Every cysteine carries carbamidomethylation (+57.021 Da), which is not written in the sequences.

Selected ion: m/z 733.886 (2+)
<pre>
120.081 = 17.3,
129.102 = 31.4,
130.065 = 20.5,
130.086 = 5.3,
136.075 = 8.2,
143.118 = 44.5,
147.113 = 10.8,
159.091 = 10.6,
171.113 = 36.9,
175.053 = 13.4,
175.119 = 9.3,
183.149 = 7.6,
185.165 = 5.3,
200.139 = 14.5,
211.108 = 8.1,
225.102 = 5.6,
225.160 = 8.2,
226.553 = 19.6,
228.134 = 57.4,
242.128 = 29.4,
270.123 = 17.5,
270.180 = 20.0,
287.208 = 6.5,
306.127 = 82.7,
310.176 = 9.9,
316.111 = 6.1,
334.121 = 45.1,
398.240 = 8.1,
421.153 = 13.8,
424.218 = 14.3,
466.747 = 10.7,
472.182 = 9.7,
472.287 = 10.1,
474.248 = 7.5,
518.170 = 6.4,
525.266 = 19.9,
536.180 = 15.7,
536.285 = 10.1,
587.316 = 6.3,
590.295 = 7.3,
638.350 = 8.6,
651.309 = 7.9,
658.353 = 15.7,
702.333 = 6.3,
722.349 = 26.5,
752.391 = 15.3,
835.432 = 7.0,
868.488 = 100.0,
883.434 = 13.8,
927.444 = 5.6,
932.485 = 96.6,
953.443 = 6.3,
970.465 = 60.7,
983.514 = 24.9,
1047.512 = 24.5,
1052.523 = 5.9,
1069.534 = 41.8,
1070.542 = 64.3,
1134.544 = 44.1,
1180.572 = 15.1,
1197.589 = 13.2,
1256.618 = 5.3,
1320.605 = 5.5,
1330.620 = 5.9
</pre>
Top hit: GIVQVSMNLTNYK, 0.99
Elemental formula: C64H107N17O20S | Intensity explained: 30% | Bond coverage: 11 of 12 | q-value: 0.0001 | Taxon: Fervidobacterium pennivorans | Order not shown by the fragments: G1-I2
Fragment matches:
y1-H2O 129.102
y1-NH3 130.086
Imm-Y 136.075
a2 143.118
y1 147.113
b2 171.113
b3 270.180
y2 310.176
b4 398.240
y3 424.218
y4 525.266
y10-H2O(2+) 590.295
y5 638.350
y6 752.391
y7 883.434
y8-NH3 953.443
y8 970.465
y9 1069.534
y10-NH3 1180.572
y10 1197.589
Apparently also in the isolation window: M[Oxidation]WSDPIADM[Oxidation]LTR/2 at m/z 734.33, with y1 175.119, b2 334.121, b3 421.153, b4 536.180, y4 536.285, y5 651.309, y6 722.349, y7 835.432, y8 932.485, y9 1047.512, y10 1134.544

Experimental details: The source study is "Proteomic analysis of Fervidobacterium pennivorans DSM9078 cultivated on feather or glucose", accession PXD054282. Sample source (organism): Fervidobacterium pennivorans DSM 9078. For digestion, trypsin was used. The mass spectrometer was Orbitrap Exploris 480.